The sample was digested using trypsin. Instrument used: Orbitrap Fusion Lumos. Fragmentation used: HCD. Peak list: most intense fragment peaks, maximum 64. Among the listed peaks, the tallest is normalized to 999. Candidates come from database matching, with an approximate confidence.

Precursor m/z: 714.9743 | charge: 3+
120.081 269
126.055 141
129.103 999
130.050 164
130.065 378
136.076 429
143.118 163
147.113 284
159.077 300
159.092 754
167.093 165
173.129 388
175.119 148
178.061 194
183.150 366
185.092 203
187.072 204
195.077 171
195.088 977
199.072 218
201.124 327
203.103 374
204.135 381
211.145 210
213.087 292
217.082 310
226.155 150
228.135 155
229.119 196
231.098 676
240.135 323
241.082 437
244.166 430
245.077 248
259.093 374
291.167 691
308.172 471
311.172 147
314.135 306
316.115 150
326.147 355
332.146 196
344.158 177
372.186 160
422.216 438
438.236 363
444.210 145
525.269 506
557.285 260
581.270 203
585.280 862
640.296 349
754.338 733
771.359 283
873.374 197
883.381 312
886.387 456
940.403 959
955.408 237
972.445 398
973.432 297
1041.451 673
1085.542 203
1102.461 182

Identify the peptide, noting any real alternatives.
GHINYWDSETGENDSFSGK
Confidence: near certain, 99%
Alternative assignments: none close

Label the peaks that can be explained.
129.103 y1-H2O; 195.088 b2; 940.403 y9; 585.280 b5; 159.092 W immonium; 754.338 y7; 291.167 y3; 231.098 internal-ET; 1041.451 y10; 525.269 y5; 308.172 b3; 886.387 b7; 422.216 b4; 136.076 Y immonium; 204.135 y2; 203.103 internal-ET-CO; 438.236 y4; 640.296 y6; 883.381 y8; 217.082 internal-SE; 159.077 internal-TG; 213.087 internal-ET-H2O; 147.113 y1; 771.359 b6; 120.081 F immonium; 557.285 a5; 955.408 b8-H2O; 199.072 internal-SE-H2O; 187.072 internal-GE; 1102.461 b9; 167.093 a2; 228.135 internal-IN